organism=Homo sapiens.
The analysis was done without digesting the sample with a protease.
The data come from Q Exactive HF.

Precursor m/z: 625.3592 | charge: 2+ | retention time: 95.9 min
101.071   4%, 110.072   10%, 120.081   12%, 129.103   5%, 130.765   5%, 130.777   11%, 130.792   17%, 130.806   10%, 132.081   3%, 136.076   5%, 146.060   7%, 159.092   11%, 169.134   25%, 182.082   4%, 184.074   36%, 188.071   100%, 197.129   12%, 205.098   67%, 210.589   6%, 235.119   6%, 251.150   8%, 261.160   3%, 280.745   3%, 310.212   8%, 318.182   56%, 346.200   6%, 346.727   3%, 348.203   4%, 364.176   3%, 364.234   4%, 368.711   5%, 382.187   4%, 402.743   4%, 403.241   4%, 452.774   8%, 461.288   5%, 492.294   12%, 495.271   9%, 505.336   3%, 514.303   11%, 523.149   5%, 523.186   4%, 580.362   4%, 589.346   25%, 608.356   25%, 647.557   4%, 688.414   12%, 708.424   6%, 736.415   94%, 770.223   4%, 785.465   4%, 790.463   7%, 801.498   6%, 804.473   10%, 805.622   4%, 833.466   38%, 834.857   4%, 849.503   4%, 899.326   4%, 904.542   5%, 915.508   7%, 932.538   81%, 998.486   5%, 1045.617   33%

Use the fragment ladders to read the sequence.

The precursor has m/z 625.3592 and charge 2+, which gives a neutral mass of 1248.704 Da.

Reading from the C-terminal end, the y series starts at water plus a proton (19.018):
y1 205.098: +186.080 = W
y2 318.182: +113.084 = L/I
y4 514.303: +196.121 = tentatively P + V, order unknown
Last y ion to whole peptide (MH+): 735.41 = residues not identified by this step

b ions: N-terminus first, starting mass one proton (1.007):
b(n) 382.187: +381.180 = residues not identified by this step
b(n) 495.271: +113.084 = L/I
b(n) 608.356: +113.085 = L/I
b(n) 736.415: +128.059 = Q
b(n) 833.466: +97.051 = P
b(n) 932.538: +99.072 = V
b(n) 1045.617: +113.079 = L/I
Final b -> MH+ less water: 186.08 = W

Putting the steps together: <381.180>LLQPVLW. This is not a full sequence. Leu and Ile weigh the same, so both are written L.

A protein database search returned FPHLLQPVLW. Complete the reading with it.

- FPH: calculated 381.180, observed 381.180
Total: 1248.702 Da calculated, 1248.704 Da from the precursor.

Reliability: near certain, 99%
Fragment annotation: b6 = 736.415, b8 = 932.538, y1 = 205.098, y2 = 318.182, b7 = 833.466, b9 = 1045.617, int. PV-28 = 169.134, b5 = 608.356, int. PHLLQ = 589.346, int. HLLQ = 492.294, immonium F = 120.081, int. PV = 197.129, immonium W = 159.092, y4 = 514.303, immonium H = 110.072, b4 = 495.271, int. HL = 251.150, int. PVL = 310.212, b8-17 = 915.508, int. PH = 235.119, a6 = 708.424, int. PHLL = 461.288, a8 = 904.542, b6^2+ = 368.711, immonium Q = 101.071, int. HLL = 364.234, a5 = 580.362, b3 = 382.187, int. PHL = 348.203, b3-18 = 364.176